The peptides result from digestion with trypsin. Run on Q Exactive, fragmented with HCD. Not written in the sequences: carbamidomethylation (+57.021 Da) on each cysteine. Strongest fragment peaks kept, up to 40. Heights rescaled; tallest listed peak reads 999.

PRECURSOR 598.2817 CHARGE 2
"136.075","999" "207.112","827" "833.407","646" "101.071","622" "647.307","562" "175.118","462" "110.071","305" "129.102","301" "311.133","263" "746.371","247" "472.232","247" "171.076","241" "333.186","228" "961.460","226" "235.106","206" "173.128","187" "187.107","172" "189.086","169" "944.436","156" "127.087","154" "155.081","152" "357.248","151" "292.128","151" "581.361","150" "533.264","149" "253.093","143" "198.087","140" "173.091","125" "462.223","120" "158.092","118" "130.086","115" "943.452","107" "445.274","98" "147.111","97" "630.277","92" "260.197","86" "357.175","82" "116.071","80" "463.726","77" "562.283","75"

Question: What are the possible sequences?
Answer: AYQSVNAESAR 0.90

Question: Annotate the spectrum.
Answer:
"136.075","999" [immonium Y] "207.112","827" [a2] "833.407","646" [y8] "101.071","622" [immonium Q] "647.307","562" [y6] "175.118","462" [y1] "110.071","305" [none] "129.102","301" [none] "311.133","263" [none] "746.371","247" [y7] "472.232","247" [y9-H2O^2] "171.076","241" [none] "333.186","228" [y3] "961.460","226" [y9] "235.106","206" [b2] "173.128","187" [none] "187.107","172" [int(SV)] "189.086","169" [none] "944.436","156" [y9-NH3] "127.087","154" [none] "155.081","152" [none] "357.248","151" [none] "292.128","151" [int(YQ)] "581.361","150" [none] "533.264","149" [y5] "253.093","143" [none] "198.087","140" [none] "173.091","125" [none] "462.223","120" [y4] "158.092","118" [y1-NH3] "130.086","115" [none] "943.452","107" [y9-H2O] "445.274","98" [none] "147.111","97" [none] "630.277","92" [y6-NH3] "260.197","86" [none] "357.175","82" [none] "116.071","80" [none] "463.726","77" [none] "562.283","75" [none]

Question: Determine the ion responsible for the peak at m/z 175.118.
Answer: m/z 175.118 is y1: the last residue (R), charge 1+.

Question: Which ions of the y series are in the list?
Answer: y1, y3, y4, y5, y6, y7, y8 and y9.

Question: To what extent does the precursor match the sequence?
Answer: The error is -11.8 ppm, given a calculated m/z of 598.2887.

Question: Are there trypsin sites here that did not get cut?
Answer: No missed sites.